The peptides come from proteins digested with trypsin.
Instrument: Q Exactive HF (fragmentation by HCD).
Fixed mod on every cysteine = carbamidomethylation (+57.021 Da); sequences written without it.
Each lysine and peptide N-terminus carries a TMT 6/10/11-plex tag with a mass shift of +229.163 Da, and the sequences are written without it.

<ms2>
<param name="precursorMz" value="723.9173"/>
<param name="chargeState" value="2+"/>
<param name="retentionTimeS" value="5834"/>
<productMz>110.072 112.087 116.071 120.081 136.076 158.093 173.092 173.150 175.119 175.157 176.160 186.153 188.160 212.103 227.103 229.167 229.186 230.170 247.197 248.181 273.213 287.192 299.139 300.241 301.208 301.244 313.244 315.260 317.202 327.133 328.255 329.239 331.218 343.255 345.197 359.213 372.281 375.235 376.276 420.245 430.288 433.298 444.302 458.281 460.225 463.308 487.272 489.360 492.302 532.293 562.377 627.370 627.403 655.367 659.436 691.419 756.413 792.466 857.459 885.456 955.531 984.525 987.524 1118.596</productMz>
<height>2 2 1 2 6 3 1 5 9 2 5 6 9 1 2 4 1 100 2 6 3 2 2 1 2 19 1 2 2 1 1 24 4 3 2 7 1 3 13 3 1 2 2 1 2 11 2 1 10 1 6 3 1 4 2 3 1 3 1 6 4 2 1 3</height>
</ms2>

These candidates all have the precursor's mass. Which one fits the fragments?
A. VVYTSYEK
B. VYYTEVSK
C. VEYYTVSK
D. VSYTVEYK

Answer: B
Matched b and y ions per candidate: 3 for A, 13 for B, 8 for C and 3 for D.

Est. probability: 99%
Labelled peaks:
mz,ion
230.170,cleaved tag
329.239,b1
301.244,a1
376.276,y1
463.308,y2
492.302,b2
136.076,immonium Y
562.377,y3
885.456,b5
655.367,b3
955.531,y6
792.466,y5
691.419,y4
1118.596,y7
627.370,a3
984.525,b6
756.413,b4
857.459,a5